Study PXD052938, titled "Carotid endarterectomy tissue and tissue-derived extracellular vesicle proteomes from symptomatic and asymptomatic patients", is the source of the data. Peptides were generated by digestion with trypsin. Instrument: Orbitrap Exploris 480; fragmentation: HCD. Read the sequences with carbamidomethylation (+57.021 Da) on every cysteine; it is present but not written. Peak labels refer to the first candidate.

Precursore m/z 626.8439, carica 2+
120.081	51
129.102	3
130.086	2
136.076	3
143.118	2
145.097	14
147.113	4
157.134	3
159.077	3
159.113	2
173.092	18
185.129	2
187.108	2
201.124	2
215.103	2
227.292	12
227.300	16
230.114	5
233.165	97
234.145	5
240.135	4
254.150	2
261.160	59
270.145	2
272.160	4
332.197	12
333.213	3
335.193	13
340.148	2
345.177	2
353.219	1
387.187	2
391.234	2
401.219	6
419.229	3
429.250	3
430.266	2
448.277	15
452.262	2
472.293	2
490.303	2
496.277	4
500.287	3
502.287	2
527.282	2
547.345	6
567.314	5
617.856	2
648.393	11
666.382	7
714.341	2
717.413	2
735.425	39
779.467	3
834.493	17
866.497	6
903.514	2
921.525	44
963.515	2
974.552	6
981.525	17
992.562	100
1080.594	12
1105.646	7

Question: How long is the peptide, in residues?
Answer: 12 residues long.

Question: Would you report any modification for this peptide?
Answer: No modification to report.

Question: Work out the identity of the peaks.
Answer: y1 at 147.11; y3 at 333.21; y4 at 496.28; y5 at 567.31; y6 at 666.38; y7 at 779.47; y8 at 866.50; y9 at 981.53; y10 at 1080.59; b2 at 173.09; b3 at 272.16; b4 at 387.19; y1-H2O at 129.10; y1-NH3 at 130.09; y9-H2O at 963.52; b3-H2O at 254.15; a2 at 145.10; immonium Y at 136.08

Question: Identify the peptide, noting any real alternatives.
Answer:
- TAVDSLVAYSVK, 99%
Likely interfering peptide: FLASVSTVLTSK, 2+, precursor 626.86. Ions: y2 at 234.15; b2 at 261.16; b3 at 332.20; y3 at 335.19; b4 at 419.23; y4 at 448.28; y5 at 547.35; y6 at 648.39; y7 at 735.43; y8 at 834.49; y9 at 921.53; y10 at 992.56; y11 at 1105.65